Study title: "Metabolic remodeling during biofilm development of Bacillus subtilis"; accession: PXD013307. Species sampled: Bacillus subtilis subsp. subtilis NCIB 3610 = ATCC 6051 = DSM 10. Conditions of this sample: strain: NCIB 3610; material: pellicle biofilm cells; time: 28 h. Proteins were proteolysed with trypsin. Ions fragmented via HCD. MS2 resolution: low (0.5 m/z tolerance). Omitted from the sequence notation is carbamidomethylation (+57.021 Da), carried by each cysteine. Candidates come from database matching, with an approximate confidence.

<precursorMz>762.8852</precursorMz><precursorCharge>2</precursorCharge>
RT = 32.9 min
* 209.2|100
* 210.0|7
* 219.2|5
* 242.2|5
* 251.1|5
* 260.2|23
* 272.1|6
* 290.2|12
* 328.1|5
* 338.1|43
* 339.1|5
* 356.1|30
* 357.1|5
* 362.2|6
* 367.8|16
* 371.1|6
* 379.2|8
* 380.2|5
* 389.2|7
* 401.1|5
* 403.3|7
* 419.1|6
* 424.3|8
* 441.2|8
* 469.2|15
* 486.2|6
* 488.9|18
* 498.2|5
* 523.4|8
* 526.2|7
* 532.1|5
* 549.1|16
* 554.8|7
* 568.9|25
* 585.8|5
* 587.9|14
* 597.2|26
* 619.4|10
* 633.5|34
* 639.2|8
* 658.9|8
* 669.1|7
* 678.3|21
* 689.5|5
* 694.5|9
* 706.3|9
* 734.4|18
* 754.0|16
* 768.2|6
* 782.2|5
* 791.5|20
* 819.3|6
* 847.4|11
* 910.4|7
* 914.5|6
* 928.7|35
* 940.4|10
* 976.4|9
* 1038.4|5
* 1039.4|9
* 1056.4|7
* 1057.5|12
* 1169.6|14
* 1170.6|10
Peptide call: HAFLQHIECEIK [99%]
PTMs: only the fixed ones | Elemental formula: C68H105N19O19S | Matched intensity: 72% | Protein match: Uncharacterized protein YvlB (yvlB, O34628) | Organism: Bacillus subtilis | Measured neutral mass: 1523.756 Da
Fragment matches: 209.2 b2, 242.2 y2-H2O, 260.2 y2, 328.1 a3, 338.1 b3-H2O, 356.1 b3, 357.1 b3 M+1, 367.8 b6^2, 371.1 y3-H2O, 389.2 y3, 441.2 a4, 469.2 b4, 488.9 b8^2, 549.1 y4, 568.9 b9^2, 597.2 b5, 633.5 b10^2, 658.9 y10^2, 678.3 y5, 694.5 y11^2, 734.4 b6, 754.0 precursor-H2O^2, 791.5 y6, 847.4 b7, 910.4 y7-H2O, 928.7 y7, 976.4 b8, 1038.4 y8-H2O, 1039.4 y8-NH3, 1056.4 y8, 1169.6 y9, 1170.6 y9 M+1